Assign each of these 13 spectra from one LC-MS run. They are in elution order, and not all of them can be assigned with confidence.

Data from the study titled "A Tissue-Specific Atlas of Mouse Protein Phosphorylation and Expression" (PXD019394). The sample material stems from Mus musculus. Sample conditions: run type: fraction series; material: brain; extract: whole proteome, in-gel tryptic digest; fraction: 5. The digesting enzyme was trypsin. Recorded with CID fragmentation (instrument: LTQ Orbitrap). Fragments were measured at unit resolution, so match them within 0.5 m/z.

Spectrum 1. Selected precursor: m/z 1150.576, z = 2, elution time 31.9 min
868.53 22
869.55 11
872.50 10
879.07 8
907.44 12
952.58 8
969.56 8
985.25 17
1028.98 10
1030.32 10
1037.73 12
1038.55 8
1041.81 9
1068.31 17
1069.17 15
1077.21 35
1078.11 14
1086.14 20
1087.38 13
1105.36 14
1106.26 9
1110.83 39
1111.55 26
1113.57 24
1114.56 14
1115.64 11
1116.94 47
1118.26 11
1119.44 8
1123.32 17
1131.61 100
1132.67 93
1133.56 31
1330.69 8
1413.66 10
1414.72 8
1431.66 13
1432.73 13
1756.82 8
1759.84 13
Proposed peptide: KPNTVSTSHSGSFTPNNPDLAK picked at isotope +1 (99%)
Bond coverage: 10 of 21; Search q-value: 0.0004; Source protein: Rap1 GTPase-activating protein 1 (Rap1gap, A2ALS5)
Ion assignments: 868.53 y8, 869.55 y8 13C, 879.07 b17++, 952.58 b9, 969.56 y9, 985.25 b19++, 1037.73 y20++, 1041.81 b20++, 1077.21 b21++ or y21-H2O++, 1086.14 y21++, 1116.94 y10, 1413.66 b14-H2O, 1431.66 b14, 1432.73 b14 13C, 1756.82 b17, 1759.84 y17

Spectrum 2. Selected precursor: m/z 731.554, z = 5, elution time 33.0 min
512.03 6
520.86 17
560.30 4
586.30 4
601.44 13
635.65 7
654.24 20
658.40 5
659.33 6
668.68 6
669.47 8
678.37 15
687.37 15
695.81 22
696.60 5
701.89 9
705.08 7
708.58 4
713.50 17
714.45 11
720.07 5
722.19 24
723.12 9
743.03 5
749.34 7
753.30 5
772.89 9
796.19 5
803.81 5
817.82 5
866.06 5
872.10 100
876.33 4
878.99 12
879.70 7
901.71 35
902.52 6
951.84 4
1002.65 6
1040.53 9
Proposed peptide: KAQEETPQQPEAAAAVTTPVTPAGHSHPETNSNEK picked at isotope +1 (30%) / KAQEETPQQPEAAAAVTTPVTPAGHSHPETNSN(deam)EK (25%) / KAQEETPQQPEAAAAVTTPVTPAGHSHPETN(deam)SNEK (25%)
Ion assignments (first sequence): 520.86 b9++, 586.30 b5, 601.44 y17+++, 687.37 b6, 701.89 y20+++, 772.89 y23+++, 872.10 y26+++, 901.71 y17++, 1002.65 y19++, 1040.53 b9

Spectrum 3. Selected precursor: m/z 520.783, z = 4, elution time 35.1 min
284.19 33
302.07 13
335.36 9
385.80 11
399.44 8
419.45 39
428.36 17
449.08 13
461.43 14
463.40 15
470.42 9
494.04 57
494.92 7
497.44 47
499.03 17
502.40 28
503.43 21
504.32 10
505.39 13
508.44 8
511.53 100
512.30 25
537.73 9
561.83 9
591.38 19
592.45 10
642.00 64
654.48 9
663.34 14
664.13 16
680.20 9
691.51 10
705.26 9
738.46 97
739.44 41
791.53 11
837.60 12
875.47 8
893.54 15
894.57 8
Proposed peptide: VKELN(deam)NVC(cam)EPVVTQPKPK (45%) / VKELNN(deam)VC(cam)EPVVTQPKPK (40%) / VKELNNVC(cam)EPVVTQPKPK picked at isotope +1 (10%)
Source protein: Heat shock protein 105 kDa (Hsph1, Q61699)
Ion assignments (first sequence): 399.44 y7++, 428.36 y11+++, 449.08 y8++, 461.43 y12+++, 470.42 b4, 497.44 y9++, 537.73 y14+++, 561.83 y10++, 642.00 y11++, 691.51 y12++

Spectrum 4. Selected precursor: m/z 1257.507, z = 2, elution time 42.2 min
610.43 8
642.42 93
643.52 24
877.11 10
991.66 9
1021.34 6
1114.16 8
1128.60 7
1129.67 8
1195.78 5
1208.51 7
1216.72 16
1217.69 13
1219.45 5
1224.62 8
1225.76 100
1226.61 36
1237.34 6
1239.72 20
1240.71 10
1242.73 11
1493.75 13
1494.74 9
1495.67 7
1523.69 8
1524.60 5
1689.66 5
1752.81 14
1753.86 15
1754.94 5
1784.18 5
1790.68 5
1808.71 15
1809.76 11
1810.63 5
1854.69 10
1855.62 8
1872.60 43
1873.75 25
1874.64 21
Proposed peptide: ASETEEN(deam)GSDSFMHSM(ox)DPQLER (80%)
Ion assignments: 642.42 y5, 643.52 y5 13C, 877.11 y15++, 991.66 y8, 1021.34 b10, 1114.16 y19++, 1128.60 y9, 1493.75 y12, 1494.74 y12 13C, 1523.69 b14, 1524.60 b14 13C, 1752.81 y15, 1753.86 y15 13C, 1854.69 b17-H2O, 1872.60 b17, 1873.75 b17 13C

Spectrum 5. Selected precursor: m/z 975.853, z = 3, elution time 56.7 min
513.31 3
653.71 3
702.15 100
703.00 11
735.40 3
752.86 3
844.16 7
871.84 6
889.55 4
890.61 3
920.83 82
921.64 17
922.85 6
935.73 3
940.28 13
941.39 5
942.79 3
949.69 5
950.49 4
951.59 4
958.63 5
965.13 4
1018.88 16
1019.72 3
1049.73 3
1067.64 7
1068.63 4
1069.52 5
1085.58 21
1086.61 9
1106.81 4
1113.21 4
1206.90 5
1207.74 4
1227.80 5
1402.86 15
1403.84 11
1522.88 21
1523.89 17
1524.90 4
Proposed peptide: AVTTVTQSTPVPGPSVPPPEELQ(deam)VSPGPR (70%) / AVTTVTQSTPVPGPSVPPPEELQVSPGPR picked at isotope +1 (5%)
Ion assignments (first sequence): 513.31 y5, 702.15 y13++, 844.16 y16++, 889.55 b9, 890.61 b9 13C, 920.83 y18++, 958.63 a10, 1018.88 y20++, 1067.64 b11-H2O, 1069.52 y21++, 1085.58 b11, 1086.61 b11 13C, 1113.21 y22++, 1227.80 y24++, 1522.88 b16, 1523.89 b16 13C

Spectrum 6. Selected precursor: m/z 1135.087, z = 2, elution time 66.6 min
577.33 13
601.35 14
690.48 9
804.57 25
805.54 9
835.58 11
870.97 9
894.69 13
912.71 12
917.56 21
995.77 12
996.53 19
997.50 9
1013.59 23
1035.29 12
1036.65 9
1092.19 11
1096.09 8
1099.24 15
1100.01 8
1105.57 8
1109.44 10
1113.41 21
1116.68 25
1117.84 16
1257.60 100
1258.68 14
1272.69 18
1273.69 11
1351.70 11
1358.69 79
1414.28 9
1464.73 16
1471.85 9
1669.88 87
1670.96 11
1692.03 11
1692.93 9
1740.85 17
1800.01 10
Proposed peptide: VAAQVDGGAQVQQVLNIEC(cam)LR picked at isotope +1 (90%)
Bond coverage: 6 of 20; Source protein: AP-2 complex subunit alpha-1 (Ap2a1, P17426)
Ion assignments: 577.33 y4, 690.48 y5, 804.57 y6, 805.54 y6 13C, 917.56 y7, 996.53 b11, 997.50 b11 13C, 1272.69 y10, 1273.69 y10 13C, 1351.70 b14, 1464.73 b15, 1692.03 b17, 1692.93 b17 13C, 1800.01 y16

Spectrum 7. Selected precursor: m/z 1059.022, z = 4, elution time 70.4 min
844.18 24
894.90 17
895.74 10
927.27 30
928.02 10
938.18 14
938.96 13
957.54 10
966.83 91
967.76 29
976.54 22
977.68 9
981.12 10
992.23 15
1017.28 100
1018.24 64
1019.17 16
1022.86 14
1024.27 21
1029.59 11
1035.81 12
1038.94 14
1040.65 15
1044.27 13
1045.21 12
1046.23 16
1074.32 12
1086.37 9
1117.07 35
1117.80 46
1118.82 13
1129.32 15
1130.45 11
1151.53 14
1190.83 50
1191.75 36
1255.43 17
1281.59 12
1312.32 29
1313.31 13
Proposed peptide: MFILDKVEGDTC(cam)SLN(deam)EFSITGSTYAPIGEVQKDDKPVK (40%) / MFILDKVEGDTC(cam)SLNEFSITGSTYAPIGEVQKDDKPVK picked at isotope +1 (20%) / MFILDKVEGDTC(cam)SLNEFSITGSTYAPIGEVQ(deam)KDDKPVK (5%)
Ion assignments (first sequence): 938.18 y17++, 957.54 y8, 966.83 y18++, 976.54 b8, 977.68 b8 13C, 1017.28 y19++, 1117.07 y21++, 1151.53 b20++, 1190.83 y22++, 1255.43 y23++

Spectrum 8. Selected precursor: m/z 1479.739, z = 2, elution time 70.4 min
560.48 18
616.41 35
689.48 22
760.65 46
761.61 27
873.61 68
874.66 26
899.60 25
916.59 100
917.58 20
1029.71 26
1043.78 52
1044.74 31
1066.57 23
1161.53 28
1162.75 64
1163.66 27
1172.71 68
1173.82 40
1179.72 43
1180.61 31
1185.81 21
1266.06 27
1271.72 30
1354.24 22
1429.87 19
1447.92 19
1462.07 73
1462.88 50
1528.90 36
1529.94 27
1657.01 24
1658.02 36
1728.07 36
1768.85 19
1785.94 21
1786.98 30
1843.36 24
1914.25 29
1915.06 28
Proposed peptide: ALQDQVSSQSADAQEQVEGLLAENSALR picked at isotope +1 (90%)
Bond coverage: 13 of 27; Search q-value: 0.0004; Source protein: GRIP1 associated protein 1 (Gripap1, A2AEW8)
Ion assignments: 560.48 y5, 689.48 y6, 760.65 y7, 761.61 y7 13C, 873.61 y8, 874.66 y8 13C, 1043.78 y10, 1172.71 y11, 1173.82 y11 13C, 1266.06 y24++, 1271.72 y12, 1429.87 b14, 1528.90 y14, 1529.94 y14 13C, 1657.01 y15, 1728.07 y16, 1768.85 b17-NH3, 1785.94 b17, 1843.36 y17, 1914.25 y18

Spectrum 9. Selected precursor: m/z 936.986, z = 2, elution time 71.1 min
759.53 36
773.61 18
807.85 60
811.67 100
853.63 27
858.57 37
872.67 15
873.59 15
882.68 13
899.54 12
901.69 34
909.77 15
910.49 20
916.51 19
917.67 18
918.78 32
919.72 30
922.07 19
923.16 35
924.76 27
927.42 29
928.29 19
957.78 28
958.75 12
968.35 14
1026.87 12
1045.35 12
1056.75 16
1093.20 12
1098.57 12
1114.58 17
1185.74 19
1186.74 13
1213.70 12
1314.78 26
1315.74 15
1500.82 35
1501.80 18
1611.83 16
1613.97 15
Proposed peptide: MQIN(deam)AEEVVVGDLVEVK (95%)
Bond coverage: 8 of 16; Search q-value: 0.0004; Source protein: Sodium/potassium-transporting ATPase subunit alpha-2 (Atp1a2, Q6PIE5)
Ion assignments: 759.53 y7, 807.85 y15++, 858.57 y8, 899.54 b8-NH3, 916.51 b8, 1056.75 y10, 1114.58 b10, 1185.74 y11, 1186.74 y11 13C, 1314.78 y12, 1315.74 y12 13C, 1500.82 y14, 1501.80 y14 13C, 1613.97 y15

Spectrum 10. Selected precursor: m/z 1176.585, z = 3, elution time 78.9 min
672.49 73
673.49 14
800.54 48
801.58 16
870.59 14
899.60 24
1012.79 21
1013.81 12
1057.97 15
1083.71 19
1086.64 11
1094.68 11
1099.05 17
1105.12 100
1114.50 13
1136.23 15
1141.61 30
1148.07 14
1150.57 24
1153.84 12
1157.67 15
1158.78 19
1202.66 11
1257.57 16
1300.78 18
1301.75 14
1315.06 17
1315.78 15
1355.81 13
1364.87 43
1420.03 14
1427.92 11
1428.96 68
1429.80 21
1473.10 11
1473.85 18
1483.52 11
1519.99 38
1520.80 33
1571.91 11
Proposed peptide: VRDFLDQLVDVDEDEEAGGPAC(pam)ALVQPSTIVR (35%)
Ion assignments: 672.49 y6, 673.49 y6 13C, 800.54 y7, 801.58 y7 13C, 870.59 y17++, 899.60 y8, 1012.79 y9, 1013.81 y9 13C, 1083.71 y10, 1086.64 b9, 1114.50 y21++, 1136.23 b21++, 1300.78 b11, 1301.75 b11 13C, 1315.06 b24++, 1355.81 b25-H2O++, 1364.87 b25++, 1428.96 b26++

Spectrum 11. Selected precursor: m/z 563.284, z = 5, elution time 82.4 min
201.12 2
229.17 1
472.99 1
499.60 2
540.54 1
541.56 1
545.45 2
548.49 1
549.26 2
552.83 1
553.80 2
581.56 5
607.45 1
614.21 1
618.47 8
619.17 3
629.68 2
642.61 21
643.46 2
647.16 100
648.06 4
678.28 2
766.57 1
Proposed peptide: GLC(cam)NLVILDMYGNIIIWNQENYR picked at isotope +1 (25%) / LDFSTALVVC(cam)PLNTALNWMNEFEK (10%) / GLC(cam)NLVILDMYGN(deam)IIIWNQENYR (5%)
Ion assignments (first sequence): 581.56 y4, 618.47 y9++, 647.16 b11++

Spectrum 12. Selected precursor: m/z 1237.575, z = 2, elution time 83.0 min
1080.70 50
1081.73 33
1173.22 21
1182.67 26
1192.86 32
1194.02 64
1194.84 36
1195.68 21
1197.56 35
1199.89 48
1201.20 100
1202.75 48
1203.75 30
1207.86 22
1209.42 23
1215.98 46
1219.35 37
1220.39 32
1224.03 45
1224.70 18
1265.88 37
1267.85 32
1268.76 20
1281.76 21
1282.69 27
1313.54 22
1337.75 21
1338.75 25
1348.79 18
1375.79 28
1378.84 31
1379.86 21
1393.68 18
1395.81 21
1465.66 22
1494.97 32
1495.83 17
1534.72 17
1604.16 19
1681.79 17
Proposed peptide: EQELFFFHDLSPGSC(cam)FFLPR picked at isotope +1 (30%)
Ion assignments: 1080.70 y9, 1081.73 y9 13C, 1393.68 b11, 1395.81 y12

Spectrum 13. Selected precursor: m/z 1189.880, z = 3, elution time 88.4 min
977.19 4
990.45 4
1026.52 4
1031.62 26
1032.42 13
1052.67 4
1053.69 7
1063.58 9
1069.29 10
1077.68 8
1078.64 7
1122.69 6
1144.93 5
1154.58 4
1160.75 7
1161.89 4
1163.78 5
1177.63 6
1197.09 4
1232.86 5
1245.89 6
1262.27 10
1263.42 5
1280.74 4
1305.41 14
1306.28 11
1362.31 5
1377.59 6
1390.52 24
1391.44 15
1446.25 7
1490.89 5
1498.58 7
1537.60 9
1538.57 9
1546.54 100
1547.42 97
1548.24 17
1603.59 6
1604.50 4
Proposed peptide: DSC(cam)LPSQGLSFSYGDILHVIN(deam)ASDDEWWQAR (30%) / DSC(cam)LPSQGLSFSYGDILHVINASDDEWWQAR picked at isotope +1 (5%)
Ion assignments (first sequence): 990.45 y7, 1031.62 y27+++, 1063.58 y18++, 1069.29 y28+++, 1262.27 y21++, 1305.41 y22++, 1362.31 y23++, 1390.52 y24++, 1546.54 y27++